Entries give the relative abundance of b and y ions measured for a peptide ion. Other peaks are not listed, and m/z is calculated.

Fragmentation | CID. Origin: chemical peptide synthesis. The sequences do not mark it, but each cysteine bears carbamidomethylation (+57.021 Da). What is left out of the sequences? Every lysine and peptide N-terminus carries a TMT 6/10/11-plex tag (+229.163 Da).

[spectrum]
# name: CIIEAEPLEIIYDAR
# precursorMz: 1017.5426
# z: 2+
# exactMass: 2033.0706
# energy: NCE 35
idx	mass	Relative intensity	Ion
1	945.491	999	b6
2	1089.594	899	y9
3	1289.674	519	y11
4	745.412	480	b4
5	1418.716	340	y12
6	1788.929	340	b13
7	1531.800	330	y13
8	616.369	310	b3
9	816.449	290	b5
10	503.285	260	b2
11	390.201	250	b1
12	1218.636	240	y10
13	1284.671	200	b9
14	1644.884	160	y14
15	750.414	150	y6
16	1397.755	130	b10
17	1510.839	110	b11
18	879.457	70	y7
19	1155.628	70	b8
20	1673.902	50	b12
21	524.246	40	y4
22	637.330	40	y5
23	1859.966	40	b14
24	992.541	30	y8
25	361.183	20	y3
26	496.774	20	y8 2+
27	1042.544	20	b7
28	822.946	10	y14 2+

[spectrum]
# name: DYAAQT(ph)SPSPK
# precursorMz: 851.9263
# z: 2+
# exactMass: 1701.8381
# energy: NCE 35
idx	mass	Relative intensity	Ion
1	744.445	999	y5
2	657.413	589	y4
3	473.328	430	y2
4	778.393	280	b5
5	650.335	210	b4
6	579.298	190	b3
7	345.197	170	b1
8	508.260	110	b2
9	376.276	100	y1
10	560.361	100	y3
11	1358.656	90	y10
12	1124.555	60	y8
13	1230.524	50	b9
14	925.459	40	y6
15	1143.492	40	b8
16	1195.592	40	y9
17	1046.439	30	b7
18	562.781	20	y8 2+
19	1053.518	10	y7

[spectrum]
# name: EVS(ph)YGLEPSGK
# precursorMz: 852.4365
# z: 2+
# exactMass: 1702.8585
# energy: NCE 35
idx	mass	Relative intensity	Ion
1	617.382	999	y4
2	1087.491	460	b7
3	1079.593	320	y8
4	916.530	210	y7
5	746.425	190	y5
6	458.281	170	b2
7	376.276	150	y1
8	788.343	150	b4
9	359.213	130	b1
10	958.448	130	b6
11	1246.592	70	y9
12	859.509	50	y6
13	433.297	40	y2
14	458.769	30	y7 2+
15	520.329	30	y3
16	623.800	30	y9 2+
17	1328.597	30	b10
18	1345.660	30	y10
19	430.258	20	y6 2+
20	673.334	20	y10 2+
21	625.280	10	b3
22	1184.544	10	b8

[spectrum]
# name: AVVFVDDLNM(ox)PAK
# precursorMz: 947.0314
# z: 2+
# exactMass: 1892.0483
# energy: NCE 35
idx	mass	Relative intensity	Ion
1	860.508	999	b6
2	975.535	999	b7
3	544.366	799	y3
4	499.344	599	b3
5	646.413	599	b4
6	400.276	500	b2
7	745.481	500	b5
8	1033.555	500	y7
9	918.528	400	y6
10	1148.582	400	y8
11	1202.662	400	b9
12	1349.697	400	b10
13	376.276	300	y1
14	1088.619	300	b8
15	1394.719	300	y10
16	301.207	200	b1
17	1247.650	200	y9
18	1493.787	200	y11
19	691.401	100	y4
20	805.444	100	y5
21	1517.787	100	b12

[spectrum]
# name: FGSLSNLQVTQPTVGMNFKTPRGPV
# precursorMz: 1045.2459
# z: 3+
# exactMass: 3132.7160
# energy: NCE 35
idx	mass	Relative intensity	Ion
1	865.485	999	y14 2+
2	835.451	768	b6
3	1432.793	526	y11
4	1729.962	515	y14
5	1076.594	505	b8
6	948.535	473	b7
7	980.038	452	y16 2+
8	1404.768	294	b11
9	929.514	284	y15 2+
10	1175.662	284	b9
11	1250.681	263	y21 2+
12	634.376	221	b4
13	1305.212	221	b20 2+
14	716.900	189	y11 2+
15	1093.601	179	y18 2+
16	1276.710	179	b10
17	721.408	168	b5
18	1130.688	168	y8
19	1254.688	168	b19 2+
20	521.292	158	b3
21	525.314	147	y5
22	1244.731	137	y9
23	626.362	126	y6
24	983.620	126	y7
25	1150.143	126	y19 2+
26	766.434	116	y12 2+
27	1029.572	105	y17 2+
28	1307.223	105	y22 2+
29	1379.250	105	y24 2+
30	1632.909	95	y13
31	1207.165	84	y20 2+
32	688.390	74	y10 2+
33	1350.739	74	y23 2+
34	1531.862	74	y12
35	1959.068	74	y16
36	434.260	63	b2
37	816.958	63	y13 2+
38	1375.772	63	y10
39	377.239	53	b1
40	565.848	42	y8 2+
41	622.869	42	y9 2+
42	1858.021	42	y15
43	1431.789	32	b22 2+
44	1460.299	32	b23 2+
45	1701.937	32	b14
46	428.262	21	y4
47	1353.738	21	b21 2+
48	1602.869	21	b13
49	1758.959	21	b15
50	313.685	11	y6 2+
51	1501.821	11	b12

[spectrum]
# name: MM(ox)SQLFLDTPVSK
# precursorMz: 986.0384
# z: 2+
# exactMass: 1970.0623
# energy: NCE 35
idx	mass	Relative intensity	Ion
1	760.477	999	y5
2	1211.600	589	b8
3	659.429	430	y4
4	875.504	230	y6
5	1135.656	220	y8
6	1248.740	180	y9
7	463.308	170	y2
8	836.421	170	b5
9	1312.648	130	b9
10	376.276	110	y1
11	1096.573	110	b7
12	723.337	80	b4
13	988.588	60	y7
14	1508.769	60	b11
15	1463.831	50	y11
16	361.211	40	b1
17	1595.801	40	b12
18	508.246	30	b2
19	1376.799	30	y10
20	562.376	20	y3
21	595.278	20	b3
22	1610.866	20	y12